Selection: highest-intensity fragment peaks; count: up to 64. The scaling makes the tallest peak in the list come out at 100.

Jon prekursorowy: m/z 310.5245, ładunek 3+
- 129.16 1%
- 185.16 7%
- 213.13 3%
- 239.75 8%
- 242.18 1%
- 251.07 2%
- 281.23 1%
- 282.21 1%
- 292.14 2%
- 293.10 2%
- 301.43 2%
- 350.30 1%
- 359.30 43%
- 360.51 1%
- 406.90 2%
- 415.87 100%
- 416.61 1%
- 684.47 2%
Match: VLRPSMVK
ID confidence: confident, 99%
Modified residues: none | Chemical formula: C41H76N12O10S | Precursor error: -1.2 ppm | Share of listed intensity explained: 87% | Backbone bonds with an ion: 3 of 7 | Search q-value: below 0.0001 | Source protein: Protein GrpE (grpE, A6QHC4) | Order taken from the database: R3-M6, V7-K8
Explained peaks: 213.13 b2, 239.75 y6^3+, 359.30 y6^2+, 406.90 y7-H2O^2+, 415.87 y7^2+, 684.47 b6

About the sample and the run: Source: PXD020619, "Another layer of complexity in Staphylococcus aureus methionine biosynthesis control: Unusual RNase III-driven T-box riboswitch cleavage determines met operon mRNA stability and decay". Sample: Staphylococcus aureus subsp. aureus str. Newman. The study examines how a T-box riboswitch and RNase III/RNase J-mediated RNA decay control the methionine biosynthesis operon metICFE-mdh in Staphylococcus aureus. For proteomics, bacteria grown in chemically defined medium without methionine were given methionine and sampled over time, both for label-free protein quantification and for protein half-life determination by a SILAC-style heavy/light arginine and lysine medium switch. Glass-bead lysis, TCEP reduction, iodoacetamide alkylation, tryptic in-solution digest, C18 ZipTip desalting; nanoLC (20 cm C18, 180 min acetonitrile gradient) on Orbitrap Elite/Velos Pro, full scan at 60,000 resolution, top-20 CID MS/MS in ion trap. Digested with trypsin. Fragment ions were generated by CID. MS2 resolution: low (0.5 m/z tolerance).